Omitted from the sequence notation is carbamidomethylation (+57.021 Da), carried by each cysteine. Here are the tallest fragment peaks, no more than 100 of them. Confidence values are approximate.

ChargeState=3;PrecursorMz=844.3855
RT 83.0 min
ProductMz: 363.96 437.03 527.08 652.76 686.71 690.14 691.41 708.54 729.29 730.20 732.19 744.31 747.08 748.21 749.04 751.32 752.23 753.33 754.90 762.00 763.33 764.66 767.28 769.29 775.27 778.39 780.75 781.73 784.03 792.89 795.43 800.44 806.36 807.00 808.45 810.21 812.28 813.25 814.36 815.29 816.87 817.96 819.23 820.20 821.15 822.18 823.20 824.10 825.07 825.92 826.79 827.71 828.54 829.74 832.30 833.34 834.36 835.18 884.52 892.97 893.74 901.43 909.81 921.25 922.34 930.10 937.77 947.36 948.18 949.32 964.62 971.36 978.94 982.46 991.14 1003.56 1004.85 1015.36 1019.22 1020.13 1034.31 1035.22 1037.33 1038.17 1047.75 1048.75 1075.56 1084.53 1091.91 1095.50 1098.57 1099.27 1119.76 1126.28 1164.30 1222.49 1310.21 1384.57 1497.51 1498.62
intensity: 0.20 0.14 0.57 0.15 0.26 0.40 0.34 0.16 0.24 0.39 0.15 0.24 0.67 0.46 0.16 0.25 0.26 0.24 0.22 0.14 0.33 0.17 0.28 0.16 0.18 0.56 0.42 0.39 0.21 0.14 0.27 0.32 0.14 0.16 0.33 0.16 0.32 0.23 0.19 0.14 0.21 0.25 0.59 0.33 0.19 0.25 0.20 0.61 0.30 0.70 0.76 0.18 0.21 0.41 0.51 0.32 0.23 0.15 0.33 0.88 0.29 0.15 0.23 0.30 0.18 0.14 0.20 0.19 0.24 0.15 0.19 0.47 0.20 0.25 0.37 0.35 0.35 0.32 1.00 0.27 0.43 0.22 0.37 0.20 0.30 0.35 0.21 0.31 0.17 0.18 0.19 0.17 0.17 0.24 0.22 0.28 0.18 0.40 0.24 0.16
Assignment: ATYTGGPVPTEFYISQEYYCGK
Probability correct: 0.99
PTMs: only the fixed ones; Calculated monoisotopic mass: 2530.1362 Da; Intensity explained: 27%; Bond coverage: 12 of 21; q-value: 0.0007; Neutral mass: 2530.135 Da
Peak assignments:
| m/z | ion |
|---|---|
| 363.96 | y3 |
| 527.08 | y4 |
| 690.14 | y5 |
| 819.23 | y6 |
| 947.36 | y7 |
| 1034.31 | y8 |
| 892.97 | y14^2+ |
| 991.14 | y16^2+ |
| 1019.22 | y17^2+ |
| 1047.75 | y18^2+ |
| 1098.57 | y19^2+ |
| 437.03 | b4 |
| 1384.57 | b13 |
| 1497.51 | b14 |
| 792.89 | b15^2+ |
| 921.25 | b17^2+ |
| 1084.53 | b19^2+ |
| 1075.56 | b19-H2O^2+ |
| 729.29 | b8-H2O or y11^2+ |
| 820.20 | y6 isotope |
| 1035.22 | y8 isotope |
| 1498.62 | b14 isotope |

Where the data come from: This sample is of Pieris rapae rapae origin. Sample conditions: health: wild-caught adult male. Peptides were produced with trypsin as the protease. Instrument: Orbitrap Fusion Lumos, CID. The fragment scans are low resolution (about ±0.5 m/z).